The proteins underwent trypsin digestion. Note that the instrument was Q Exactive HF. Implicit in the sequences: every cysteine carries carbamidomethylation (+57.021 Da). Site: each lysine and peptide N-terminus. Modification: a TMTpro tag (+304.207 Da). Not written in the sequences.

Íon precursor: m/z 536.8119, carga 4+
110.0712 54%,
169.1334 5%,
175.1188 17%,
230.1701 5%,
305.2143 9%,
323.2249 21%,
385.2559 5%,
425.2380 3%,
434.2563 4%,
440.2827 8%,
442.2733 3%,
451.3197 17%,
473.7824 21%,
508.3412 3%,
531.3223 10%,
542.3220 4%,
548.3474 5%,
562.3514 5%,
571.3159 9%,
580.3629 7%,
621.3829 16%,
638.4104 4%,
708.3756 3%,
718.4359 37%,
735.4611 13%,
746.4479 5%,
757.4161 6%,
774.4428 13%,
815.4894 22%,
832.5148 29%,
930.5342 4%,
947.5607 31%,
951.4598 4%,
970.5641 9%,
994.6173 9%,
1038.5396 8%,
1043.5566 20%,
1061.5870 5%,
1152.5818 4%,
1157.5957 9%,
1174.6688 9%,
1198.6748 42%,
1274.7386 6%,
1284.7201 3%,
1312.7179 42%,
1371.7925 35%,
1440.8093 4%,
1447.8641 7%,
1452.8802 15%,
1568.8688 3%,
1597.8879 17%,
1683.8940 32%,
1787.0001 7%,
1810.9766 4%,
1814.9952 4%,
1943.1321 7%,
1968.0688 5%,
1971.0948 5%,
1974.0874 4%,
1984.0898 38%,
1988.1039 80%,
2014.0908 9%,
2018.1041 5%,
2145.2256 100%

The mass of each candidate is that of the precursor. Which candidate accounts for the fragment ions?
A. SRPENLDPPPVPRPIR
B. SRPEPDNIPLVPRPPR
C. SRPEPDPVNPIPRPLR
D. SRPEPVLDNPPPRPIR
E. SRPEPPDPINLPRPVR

Result: D, SRPEPVLDNPPPRPIR. Match counts for b and y ions: 5 for A, 3 for B, 6 for C, 14 for D and 4 for E.

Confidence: 0.99
Assignments: 1312.7179 = b9+, 1198.6748 = b8+, 718.4359 = y6-NH3+, 832.5148 = y7+, 815.4894 = y7-NH3+, 473.7824 = y8++, 175.1188 = y1+, 621.3829 = y5-NH3+, 735.4611 = y6+, 774.4428 = b4+, 531.3223 = b2-NH3+, 970.5641 = b6+, 305.2143 = intact tag, 1174.6688 = y10+, 757.4161 = b4-NH3+, 1061.5870 = y9+, 746.4479 = a4+, 385.2559 = y3+, 548.3474 = b2+, 542.3220 = b7++, 638.4104 = y5+, 1284.7201 = a9+, 425.2380 = internal PVLD